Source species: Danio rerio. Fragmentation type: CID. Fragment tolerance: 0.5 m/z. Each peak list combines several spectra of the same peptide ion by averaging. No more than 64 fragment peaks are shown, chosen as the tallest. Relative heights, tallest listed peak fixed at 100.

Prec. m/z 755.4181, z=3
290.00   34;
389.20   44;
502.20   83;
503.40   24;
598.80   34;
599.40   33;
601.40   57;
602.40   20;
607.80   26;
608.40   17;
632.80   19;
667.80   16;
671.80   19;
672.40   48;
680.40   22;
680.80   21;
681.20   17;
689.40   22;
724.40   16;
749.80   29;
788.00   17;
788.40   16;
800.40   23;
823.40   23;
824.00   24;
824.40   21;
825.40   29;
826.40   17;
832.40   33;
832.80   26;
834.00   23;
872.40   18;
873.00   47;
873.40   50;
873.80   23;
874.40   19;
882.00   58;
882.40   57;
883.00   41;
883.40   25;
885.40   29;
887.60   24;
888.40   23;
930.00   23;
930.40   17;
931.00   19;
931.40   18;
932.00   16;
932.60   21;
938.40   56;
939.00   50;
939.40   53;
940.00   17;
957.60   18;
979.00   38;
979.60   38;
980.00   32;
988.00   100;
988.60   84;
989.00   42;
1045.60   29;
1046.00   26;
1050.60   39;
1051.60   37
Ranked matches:
#1 IIHAPNTPISGIYSQAVLVDR	99%
Theoretical neutral mass: 2263.2325 Da | Bonds covered: 10 of 20
Annotated peaks: 290.00 -> y2 | 389.20 -> y3 | 502.20 -> y4 | 503.40 -> y4 13C | 601.40 -> y5 | 602.40 -> y5 13C | 607.80 -> b12^2+ | 672.40 -> y6 | 680.40 -> b13-H2O^2+ or y19^3+ | 689.40 -> b13^2+ | 788.00 -> b15-H2O^2+ | 800.40 -> y7 | 823.40 -> b16-H2O^2+ | 832.40 -> b16^2+ | 882.00 -> b17^2+ | 887.60 -> y8 | 938.40 -> b18^2+ | 957.60 -> b9 | 988.00 -> b19^2+ | 1045.60 -> b20^2+ | 1050.60 -> y9